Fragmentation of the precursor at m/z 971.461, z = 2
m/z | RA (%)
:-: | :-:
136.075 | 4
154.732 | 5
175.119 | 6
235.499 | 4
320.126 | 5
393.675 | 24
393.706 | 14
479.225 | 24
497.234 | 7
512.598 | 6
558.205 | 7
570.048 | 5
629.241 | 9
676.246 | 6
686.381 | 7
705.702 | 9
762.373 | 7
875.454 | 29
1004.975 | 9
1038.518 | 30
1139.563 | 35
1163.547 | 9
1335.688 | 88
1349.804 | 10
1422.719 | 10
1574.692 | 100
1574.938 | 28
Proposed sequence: EAFGDSPVTYLNSELSGR - very likely
Chemical formula: C84H128N22O31
Matched intensity: 43%
Protein match: Lupus la ribonucleoprotein, putative (C4QIH2)
Taxon: Schistosoma mansoni
Order taken from the database: E1-D5, P7-V8, N12-G17
Peak identities:
immonium Y 136.075
y1 175.119
int FGD 320.126
y7 762.373
y8 875.454
y9 1038.518
y10 1139.563
y12 1335.688
y13 1422.719

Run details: Sample: Schistosoma mansoni. Digestion of the proteins employed trypsin. Which instrument? Q Exactive HF.